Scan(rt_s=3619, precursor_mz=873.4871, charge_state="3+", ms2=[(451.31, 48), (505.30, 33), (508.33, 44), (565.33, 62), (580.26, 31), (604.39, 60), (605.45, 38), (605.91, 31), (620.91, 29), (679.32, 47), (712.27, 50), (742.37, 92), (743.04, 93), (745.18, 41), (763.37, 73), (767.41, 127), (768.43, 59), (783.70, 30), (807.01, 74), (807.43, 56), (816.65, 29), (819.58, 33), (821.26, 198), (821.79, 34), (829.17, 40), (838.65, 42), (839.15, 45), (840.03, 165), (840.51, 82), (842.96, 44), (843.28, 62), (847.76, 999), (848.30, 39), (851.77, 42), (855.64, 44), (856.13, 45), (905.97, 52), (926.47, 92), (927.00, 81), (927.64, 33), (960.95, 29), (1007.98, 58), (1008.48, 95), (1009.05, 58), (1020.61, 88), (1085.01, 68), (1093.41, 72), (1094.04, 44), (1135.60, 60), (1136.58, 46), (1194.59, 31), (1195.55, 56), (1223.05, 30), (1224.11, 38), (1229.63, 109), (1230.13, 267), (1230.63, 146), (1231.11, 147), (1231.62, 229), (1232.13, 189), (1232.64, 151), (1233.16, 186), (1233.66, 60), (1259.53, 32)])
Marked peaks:
* 451.31 = y1
* 505.30 = b2
* 580.26 = y2
* 604.39 = b3
* 679.32 = y3
* 742.37 = y7++
* 767.41 = b4
* 768.43 = b4 M+1
* 905.97 = b11++
* 926.47 = y11++
* 1008.48 = y12++
* 1020.61 = b7
* 1135.60 = b8
* 1136.58 = b8 M+1
* 1231.62 = b9-H2O
Match: (tmtpro)-EAVYPVGDNEK(tmtpro)EVEK(tmtpro)
Confidence: 0.99
Explained intensity: 21%
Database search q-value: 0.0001
From protein: Lon-like protease with PDZ domain (KY5_3077c, A0A291Q9D9)
Taxon: Streptomyces formicae
Residues the ladder does not order: E1-A2, P5-G7, N9-K11

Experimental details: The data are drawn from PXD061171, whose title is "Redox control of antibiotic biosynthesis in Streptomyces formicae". This one is from Streptomyces formicae. Experimental condition: material: whole-cell biomass; medium: SFM agar; time: 5 days growth. The digest was prepared with trypsin. Note that the data were acquired on Orbitrap Eclipse with CID fragmentation. Fragments were measured at unit resolution, so match them within 0.5 m/z.